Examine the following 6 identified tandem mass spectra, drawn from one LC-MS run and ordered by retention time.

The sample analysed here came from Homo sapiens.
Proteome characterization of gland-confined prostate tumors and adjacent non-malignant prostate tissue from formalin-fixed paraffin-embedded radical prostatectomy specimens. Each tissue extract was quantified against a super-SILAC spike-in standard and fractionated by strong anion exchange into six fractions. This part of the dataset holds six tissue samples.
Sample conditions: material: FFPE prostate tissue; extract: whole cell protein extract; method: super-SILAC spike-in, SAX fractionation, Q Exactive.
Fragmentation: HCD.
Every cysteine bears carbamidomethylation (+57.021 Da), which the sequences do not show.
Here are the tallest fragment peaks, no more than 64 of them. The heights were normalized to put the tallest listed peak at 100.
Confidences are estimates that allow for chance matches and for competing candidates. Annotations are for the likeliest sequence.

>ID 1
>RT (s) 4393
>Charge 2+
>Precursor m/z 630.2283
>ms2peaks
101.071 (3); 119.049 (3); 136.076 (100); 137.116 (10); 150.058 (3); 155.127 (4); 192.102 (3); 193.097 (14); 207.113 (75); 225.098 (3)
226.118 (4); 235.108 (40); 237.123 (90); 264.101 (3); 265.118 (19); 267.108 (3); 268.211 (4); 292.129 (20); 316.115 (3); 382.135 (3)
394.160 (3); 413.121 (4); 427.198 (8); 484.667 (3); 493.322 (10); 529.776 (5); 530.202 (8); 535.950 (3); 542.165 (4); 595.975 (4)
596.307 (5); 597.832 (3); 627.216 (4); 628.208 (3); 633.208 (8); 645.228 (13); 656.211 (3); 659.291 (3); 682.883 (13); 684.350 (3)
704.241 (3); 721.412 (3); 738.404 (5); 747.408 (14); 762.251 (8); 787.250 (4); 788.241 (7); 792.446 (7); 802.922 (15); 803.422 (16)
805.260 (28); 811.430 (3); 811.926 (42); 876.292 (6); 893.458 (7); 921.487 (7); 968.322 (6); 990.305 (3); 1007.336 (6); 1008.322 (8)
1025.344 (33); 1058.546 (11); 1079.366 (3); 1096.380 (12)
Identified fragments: 150.058 is y1, 264.101 is y2, 530.202 is y4, 645.228 is y5, 805.260 is y6, 968.322 is y7, 484.667 is y7²⁺, 1025.344 is y8, 1096.380 is y9, 235.108 is b2, 292.129 is b3, 627.216 is y5-H2O, 628.208 is y5-NH3, 787.250 is y6-H2O, 788.241 is y6-NH3, 1007.336 is y8-H2O, 1008.322 is y8-NH3, 207.113 is a2, 267.108 is int HE, 382.135 is int N[Deamidated]HE, 413.121 is int CN[Deamidated]H, 542.165 is int CN[Deamidated]HE, 136.076 is immonium Y
Top candidate: YAGYCN[Deamidated]HENM - 98%
Modifications: deamidation on N6
Chemical formula: C52H70N14O19S2
Error: +3.0 ppm
Matched intensity: 51%
Precursor neutral mass: 1258.442 Da
Residues whose order the peaks leave open: H7-E8

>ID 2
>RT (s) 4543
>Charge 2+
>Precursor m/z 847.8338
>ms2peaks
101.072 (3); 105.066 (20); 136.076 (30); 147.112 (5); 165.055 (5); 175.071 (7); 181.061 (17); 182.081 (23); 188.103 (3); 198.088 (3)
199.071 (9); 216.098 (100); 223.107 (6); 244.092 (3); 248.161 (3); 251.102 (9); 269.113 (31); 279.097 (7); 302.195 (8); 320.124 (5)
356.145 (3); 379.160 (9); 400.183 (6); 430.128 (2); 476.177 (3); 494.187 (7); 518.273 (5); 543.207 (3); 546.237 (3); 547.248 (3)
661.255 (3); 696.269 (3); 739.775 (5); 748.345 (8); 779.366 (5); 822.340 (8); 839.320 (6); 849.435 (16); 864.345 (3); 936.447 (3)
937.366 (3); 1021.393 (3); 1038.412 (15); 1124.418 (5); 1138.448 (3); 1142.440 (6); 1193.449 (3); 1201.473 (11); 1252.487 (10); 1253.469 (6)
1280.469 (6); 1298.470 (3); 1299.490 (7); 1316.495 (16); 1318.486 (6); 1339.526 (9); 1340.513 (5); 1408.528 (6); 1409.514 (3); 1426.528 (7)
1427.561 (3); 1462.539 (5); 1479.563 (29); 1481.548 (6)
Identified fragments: 182.081 is y1, 269.113 is y2, 356.145 is y3, 822.340 is y7, 937.366 is y8, 1038.412 is y9, 1201.473 is y10, 1316.495 is y11, 1479.563 is y12, 216.098 is b2, 379.160 is b3, 494.187 is b4, 1138.448 is b9, 1252.487 is b10, 1339.526 is b11, 251.102 is y2-H2O, 1021.393 is y9-NH3, 1462.539 is y12-NH3, 198.088 is b2-H2O, 199.071 is b2-NH3, 476.177 is b4-H2O, 661.255 is b11-H2O²⁺, 1408.528 is b12-H2O, 1409.514 is b12-NH3, 188.103 is a2, 839.320 is parent-NH3²⁺, 175.071 is int SS, 279.097 is int YD, 543.207 is int YDYT, 101.072 is immonium Q, 136.076 is immonium Y
Top candidate: SQYDYTDHQNSSSY - 99%
Modifications: none
Chemical formula: C71H95N19O30
Error: +2.3 ppm
Matched intensity: 66%
Precursor neutral mass: 1693.653 Da
Residues whose order the peaks leave open: S1-Q2, H8-Q9

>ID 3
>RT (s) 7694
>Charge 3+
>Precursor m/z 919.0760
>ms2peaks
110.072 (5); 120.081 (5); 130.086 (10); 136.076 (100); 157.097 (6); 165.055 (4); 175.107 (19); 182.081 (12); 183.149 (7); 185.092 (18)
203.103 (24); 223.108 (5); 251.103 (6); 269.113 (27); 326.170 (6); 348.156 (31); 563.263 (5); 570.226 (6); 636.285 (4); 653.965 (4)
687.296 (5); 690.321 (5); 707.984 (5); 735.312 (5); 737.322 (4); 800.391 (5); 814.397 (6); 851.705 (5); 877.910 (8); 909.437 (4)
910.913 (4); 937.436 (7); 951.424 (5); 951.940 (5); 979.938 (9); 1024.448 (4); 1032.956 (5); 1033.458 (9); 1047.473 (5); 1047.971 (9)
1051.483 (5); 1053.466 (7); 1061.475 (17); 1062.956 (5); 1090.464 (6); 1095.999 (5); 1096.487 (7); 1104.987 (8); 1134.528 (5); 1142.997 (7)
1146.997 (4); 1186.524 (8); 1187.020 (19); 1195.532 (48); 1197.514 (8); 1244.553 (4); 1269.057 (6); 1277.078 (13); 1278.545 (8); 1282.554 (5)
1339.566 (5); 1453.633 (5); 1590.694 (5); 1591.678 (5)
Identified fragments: 182.081 is y1, 269.113 is y2, 1282.554 is y11, 1339.566 is y12, 1453.633 is y13, 1590.694 is y14, 1032.956 is y18²⁺, 1090.464 is y19²⁺, 1146.997 is y20²⁺, 1195.532 is y21²⁺, 1277.078 is y22²⁺, 203.103 is b2, 251.103 is y2-H2O, 1024.448 is y18-NH3²⁺, 1186.524 is y21-H2O²⁺, 1187.020 is y21-NH3²⁺, 185.092 is b2-H2O, 348.156 is b3-H2O, 951.424 is b17-NH3²⁺, 1051.483 is b19-H2O²⁺, 1278.545 is b23-H2O²⁺, 175.107 is a2, 326.170 is int PID, 110.072 is immonium H, 120.081 is immonium F, 136.076 is immonium Y, 1033.458 is y18²⁺ M+1
Top candidate: TTYPIDETMIHNGPPHNSNFGYSY - 90%
Modifications: none
Chemical formula: C123H171N31O40S
Error: +1.5 ppm
Matched intensity: 64%
Precursor neutral mass: 2754.206 Da
Residues whose order the peaks leave open: E7-I10, P14-Y22

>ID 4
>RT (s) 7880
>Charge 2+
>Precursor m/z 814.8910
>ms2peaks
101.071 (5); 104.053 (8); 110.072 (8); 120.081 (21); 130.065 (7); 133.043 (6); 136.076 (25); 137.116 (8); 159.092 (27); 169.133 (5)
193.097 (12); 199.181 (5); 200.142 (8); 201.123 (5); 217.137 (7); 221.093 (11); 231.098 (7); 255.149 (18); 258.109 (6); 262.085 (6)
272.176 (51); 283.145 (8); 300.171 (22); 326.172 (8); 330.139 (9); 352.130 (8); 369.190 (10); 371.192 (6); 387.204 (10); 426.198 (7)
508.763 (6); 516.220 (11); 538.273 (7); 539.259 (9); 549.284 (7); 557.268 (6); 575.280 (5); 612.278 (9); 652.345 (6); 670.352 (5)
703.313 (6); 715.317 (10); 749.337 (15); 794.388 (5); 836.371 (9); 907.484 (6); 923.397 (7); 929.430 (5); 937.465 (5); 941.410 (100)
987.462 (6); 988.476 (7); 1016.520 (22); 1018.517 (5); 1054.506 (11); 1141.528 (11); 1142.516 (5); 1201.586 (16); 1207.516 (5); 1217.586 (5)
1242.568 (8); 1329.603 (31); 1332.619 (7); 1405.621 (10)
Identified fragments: 330.139 is y3, 516.220 is y4, 715.317 is y6, 941.410 is y8, 1054.506 is y9, 1141.528 is y10, 1242.568 is y11, 1329.603 is y12, 300.171 is b2, 387.204 is b3, 575.280 is b5, 923.397 is y8-H2O, 369.190 is b3-H2O, 557.268 is b5-H2O, 670.352 is b6-H2O, 272.176 is a2, 201.123 is int LS, 426.198 is int PEAQ, 612.278 is int PEAQW, 749.337 is int PEAQWH, 101.071 is immonium Q, 110.072 is immonium H, 159.092 is immonium W
Top candidate: WLSTSIPEAQWHSS - 99%
Modifications: none
Chemical formula: C74H105N19O23
Error: +2.7 ppm
Matched intensity: 53%
Precursor neutral mass: 1627.767 Da
Residues whose order the peaks leave open: W1-L2, P7-E8, A9-Q10, H12-S14

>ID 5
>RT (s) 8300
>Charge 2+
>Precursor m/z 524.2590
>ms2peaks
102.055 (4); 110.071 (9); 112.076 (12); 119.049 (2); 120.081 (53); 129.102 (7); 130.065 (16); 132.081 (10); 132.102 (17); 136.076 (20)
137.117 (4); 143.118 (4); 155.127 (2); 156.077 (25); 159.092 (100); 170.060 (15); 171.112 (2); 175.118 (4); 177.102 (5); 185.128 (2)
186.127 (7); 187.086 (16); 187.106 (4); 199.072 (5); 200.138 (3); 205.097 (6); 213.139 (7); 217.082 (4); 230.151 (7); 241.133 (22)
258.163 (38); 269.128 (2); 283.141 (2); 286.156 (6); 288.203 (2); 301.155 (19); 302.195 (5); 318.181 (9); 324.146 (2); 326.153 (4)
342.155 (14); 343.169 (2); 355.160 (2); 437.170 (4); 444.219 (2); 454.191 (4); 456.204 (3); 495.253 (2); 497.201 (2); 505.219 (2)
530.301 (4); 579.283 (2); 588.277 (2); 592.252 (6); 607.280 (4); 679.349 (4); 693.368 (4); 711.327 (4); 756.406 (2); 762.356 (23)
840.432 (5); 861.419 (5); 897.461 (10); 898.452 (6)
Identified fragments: 156.077 is y1, 342.155 is y2, 505.219 is y3, 592.252 is y4, 762.356 is y6, 861.419 is y7, 286.156 is b2, 324.146 is y2-H2O, 258.163 is a2, 143.118 is int GL-CO, 171.112 is int GL, 110.071 is immonium H, 136.076 is immonium Y, 159.092 is immonium W
Top candidate: WVGLSYWH - 99%
Modifications: none
Chemical formula: C53H66N12O11
Error: +5.8 ppm
Matched intensity: 42%
Precursor neutral mass: 1046.503 Da
Residues whose order the peaks leave open: G3-L4

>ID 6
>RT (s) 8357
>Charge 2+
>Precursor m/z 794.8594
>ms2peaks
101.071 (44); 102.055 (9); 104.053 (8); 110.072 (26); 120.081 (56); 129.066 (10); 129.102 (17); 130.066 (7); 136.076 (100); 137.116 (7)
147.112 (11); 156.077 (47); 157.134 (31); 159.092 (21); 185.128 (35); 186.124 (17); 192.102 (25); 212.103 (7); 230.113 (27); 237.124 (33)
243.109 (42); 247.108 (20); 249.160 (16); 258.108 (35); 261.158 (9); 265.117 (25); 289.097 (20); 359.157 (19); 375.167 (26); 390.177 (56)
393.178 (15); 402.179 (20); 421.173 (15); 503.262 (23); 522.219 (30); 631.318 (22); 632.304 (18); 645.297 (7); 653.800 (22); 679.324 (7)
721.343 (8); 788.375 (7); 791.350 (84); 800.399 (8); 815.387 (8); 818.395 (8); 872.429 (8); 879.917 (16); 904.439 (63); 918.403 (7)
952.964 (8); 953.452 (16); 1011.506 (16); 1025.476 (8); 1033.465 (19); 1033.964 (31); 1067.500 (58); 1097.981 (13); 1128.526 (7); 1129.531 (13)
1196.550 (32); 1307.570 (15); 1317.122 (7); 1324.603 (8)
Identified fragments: 156.077 is y1, 243.109 is y2, 390.177 is y3, 503.262 is y4, 631.318 is y5, 791.350 is y6, 904.439 is y7, 1067.500 is y8, 1196.550 is y9, 1324.603 is y10, 265.117 is b2, 393.178 is b3, 522.219 is b4, 1307.570 is y10-NH3, 653.800 is y10-H2O²⁺, 247.108 is b2-H2O, 375.167 is b3-H2O, 237.124 is a2, 212.103 is int TQ-H2O, 230.113 is int TQ, 258.108 is int QE, 261.158 is int IF, 289.097 is int CQ, 359.157 is int TQE, 402.179 is int ICQ, 421.173 is int QEY, 101.071 is immonium Q, 102.055 is immonium E, 110.072 is immonium H, 120.081 is immonium F, 136.076 is immonium Y
Top candidate: YTQEYICQIFSH - 99%
Modifications: only the fixed ones
Chemical formula: C72H101N17O22S
Error: +0.9 ppm
Matched intensity: 69%
Precursor neutral mass: 1587.704 Da
Residues whose order the peaks leave open: Y1-T2